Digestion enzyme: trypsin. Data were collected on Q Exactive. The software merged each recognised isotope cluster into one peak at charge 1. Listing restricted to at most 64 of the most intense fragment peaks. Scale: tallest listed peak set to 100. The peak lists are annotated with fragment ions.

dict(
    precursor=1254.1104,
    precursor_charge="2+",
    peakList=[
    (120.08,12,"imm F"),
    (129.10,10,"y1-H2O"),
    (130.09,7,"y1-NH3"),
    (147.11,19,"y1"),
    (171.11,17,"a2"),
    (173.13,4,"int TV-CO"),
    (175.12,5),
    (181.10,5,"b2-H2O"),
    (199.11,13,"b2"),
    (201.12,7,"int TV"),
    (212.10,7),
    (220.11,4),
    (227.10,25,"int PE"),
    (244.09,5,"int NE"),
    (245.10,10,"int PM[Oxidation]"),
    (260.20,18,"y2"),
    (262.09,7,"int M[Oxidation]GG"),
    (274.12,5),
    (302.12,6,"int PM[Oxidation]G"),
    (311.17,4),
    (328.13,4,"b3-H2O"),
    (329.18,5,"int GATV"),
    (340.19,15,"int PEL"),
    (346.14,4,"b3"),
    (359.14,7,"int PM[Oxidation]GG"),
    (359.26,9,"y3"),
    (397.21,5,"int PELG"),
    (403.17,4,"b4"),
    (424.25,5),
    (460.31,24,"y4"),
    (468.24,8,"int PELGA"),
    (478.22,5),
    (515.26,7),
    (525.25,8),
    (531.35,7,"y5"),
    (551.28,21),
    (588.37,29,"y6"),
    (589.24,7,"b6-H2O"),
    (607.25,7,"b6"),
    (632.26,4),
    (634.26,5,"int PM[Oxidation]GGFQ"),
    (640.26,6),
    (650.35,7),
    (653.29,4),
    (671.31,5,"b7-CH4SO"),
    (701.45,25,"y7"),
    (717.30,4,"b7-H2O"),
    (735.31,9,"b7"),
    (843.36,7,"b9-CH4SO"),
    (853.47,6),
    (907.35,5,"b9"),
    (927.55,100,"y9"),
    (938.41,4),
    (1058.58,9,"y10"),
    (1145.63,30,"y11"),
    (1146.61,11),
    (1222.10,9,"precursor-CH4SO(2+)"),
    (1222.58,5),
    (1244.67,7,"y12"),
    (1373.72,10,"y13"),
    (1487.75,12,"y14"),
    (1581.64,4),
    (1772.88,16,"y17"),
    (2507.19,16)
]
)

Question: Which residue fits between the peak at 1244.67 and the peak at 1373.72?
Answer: Observed 129.05, residue mass 129.04, matched to glutamate (E).

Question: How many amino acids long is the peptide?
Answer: Its length is 24 residues.

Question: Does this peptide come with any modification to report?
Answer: Yes, it carries oxidation on M3.

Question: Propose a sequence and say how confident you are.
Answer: TPM[Oxidation]GGFQGDLNEVSMPELGATVIK, secure

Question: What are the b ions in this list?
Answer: b2, b3, b4, b6, b7 and b9.

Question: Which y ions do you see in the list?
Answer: y1, y2, y3, y4, y5, y6, y7, y9, y10, y11, y12, y13, y14 and y17.